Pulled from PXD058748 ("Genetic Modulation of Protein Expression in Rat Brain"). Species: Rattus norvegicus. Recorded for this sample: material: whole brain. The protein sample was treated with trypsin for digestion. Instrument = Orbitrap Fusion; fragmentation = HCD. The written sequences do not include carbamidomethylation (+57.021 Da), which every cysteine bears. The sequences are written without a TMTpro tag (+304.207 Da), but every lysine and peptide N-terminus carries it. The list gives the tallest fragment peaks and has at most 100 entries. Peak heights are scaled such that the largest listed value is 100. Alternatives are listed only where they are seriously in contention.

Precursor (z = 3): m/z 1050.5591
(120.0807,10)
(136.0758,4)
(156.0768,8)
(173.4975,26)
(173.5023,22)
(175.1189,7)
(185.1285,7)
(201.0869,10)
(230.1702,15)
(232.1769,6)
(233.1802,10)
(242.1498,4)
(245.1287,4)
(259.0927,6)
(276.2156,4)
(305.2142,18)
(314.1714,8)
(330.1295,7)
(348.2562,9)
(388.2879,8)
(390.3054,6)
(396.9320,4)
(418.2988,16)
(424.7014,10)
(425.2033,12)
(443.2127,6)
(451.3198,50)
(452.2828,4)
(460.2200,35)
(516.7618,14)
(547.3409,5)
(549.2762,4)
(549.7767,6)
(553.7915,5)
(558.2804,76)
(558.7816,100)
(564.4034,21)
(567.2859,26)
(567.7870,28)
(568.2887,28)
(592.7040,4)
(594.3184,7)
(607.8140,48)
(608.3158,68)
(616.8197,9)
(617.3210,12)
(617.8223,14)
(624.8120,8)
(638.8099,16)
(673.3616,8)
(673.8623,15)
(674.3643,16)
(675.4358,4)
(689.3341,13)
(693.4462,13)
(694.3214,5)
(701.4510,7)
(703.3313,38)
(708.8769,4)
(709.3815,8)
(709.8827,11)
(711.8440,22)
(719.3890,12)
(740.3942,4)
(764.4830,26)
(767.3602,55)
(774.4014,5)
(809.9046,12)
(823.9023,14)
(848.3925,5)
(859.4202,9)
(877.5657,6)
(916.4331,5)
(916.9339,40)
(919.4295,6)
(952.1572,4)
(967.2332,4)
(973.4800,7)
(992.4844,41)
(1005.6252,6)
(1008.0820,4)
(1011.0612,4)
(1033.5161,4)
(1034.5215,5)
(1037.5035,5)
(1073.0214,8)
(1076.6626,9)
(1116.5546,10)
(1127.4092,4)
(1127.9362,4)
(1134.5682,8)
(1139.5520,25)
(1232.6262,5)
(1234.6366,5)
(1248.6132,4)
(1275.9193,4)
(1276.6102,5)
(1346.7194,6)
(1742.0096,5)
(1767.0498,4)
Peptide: LEGDASDFHEQIADLQAQIAELK
ID confidence: 0.99
Molecular formula: C126[13C]14H223N31[15N]4O46; Calculated monoisotopic mass: 3148.6538 Da; Intensity explained: 35%; Backbone bonds with an ion: 19 of 22; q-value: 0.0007; From protein: Myosin heavy chain 11 (Myh11, A0A8I5ZNN9); Location: 1067-1089; Organism: Rattus norvegicus; Observed mass: 3148.655 Da
Peak labels:
120.0807: imm(F)
305.2142: tag ion
314.1714: internal IAE
390.3054: a1
418.2988: b1
451.3198: y1
547.3409: b2
564.4034: y2
638.8099: b9²⁺
675.4358: y3-H2O
693.4462: y3
694.3214: b10-H2O²⁺
703.3313: b10²⁺
719.3890: b4
764.4830: y4
767.3602: b11²⁺
823.9023: b12²⁺
859.4202: b13²⁺
877.5657: y5
916.9339: b14²⁺
973.4800: b15²⁺
992.4844: b7
1005.6252: y6
1037.5035: b16²⁺
1073.0214: b17²⁺
1076.6626: y7
1139.5520: b8
1248.6132: a9
1276.6102: b9